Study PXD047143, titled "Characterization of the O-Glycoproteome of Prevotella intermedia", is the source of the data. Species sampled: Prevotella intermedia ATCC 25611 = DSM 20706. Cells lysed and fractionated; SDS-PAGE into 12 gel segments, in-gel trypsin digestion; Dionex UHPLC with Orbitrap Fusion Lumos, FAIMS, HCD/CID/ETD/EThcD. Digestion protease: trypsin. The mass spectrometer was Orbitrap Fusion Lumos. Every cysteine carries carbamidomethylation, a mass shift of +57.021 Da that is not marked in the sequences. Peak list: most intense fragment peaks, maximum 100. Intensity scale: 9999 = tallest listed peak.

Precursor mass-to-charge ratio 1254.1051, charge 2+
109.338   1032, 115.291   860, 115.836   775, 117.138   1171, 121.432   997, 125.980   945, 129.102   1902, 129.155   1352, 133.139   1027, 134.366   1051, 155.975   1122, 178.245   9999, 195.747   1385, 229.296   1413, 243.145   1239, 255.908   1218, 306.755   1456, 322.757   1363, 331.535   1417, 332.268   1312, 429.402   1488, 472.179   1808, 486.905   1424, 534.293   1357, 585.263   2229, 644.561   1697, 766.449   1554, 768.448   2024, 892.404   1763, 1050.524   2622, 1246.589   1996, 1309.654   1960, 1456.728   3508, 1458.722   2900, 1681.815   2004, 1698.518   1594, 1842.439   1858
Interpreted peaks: 766.449: y6, 1309.654: y11, 1681.815: y14, 472.179: b4, 585.263: b5, 129.102: y1-H2O
Proposed sequence: DNQNIQIEQDGQKDDYTLNKK
Probability correct: 0.90
Mods: none | Monoisotopic mass: 2506.1936 Da | Precursor error: +0.8 ppm | Intensity explained: 17% | Bond coverage: 5 of 20 | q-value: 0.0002 | Protein's organism: Prevotella intermedia | Measured neutral mass: 2506.196 Da | Order taken from the database: D1-N4, Q6-I7, E8-D10, G11-D15, Y16-K21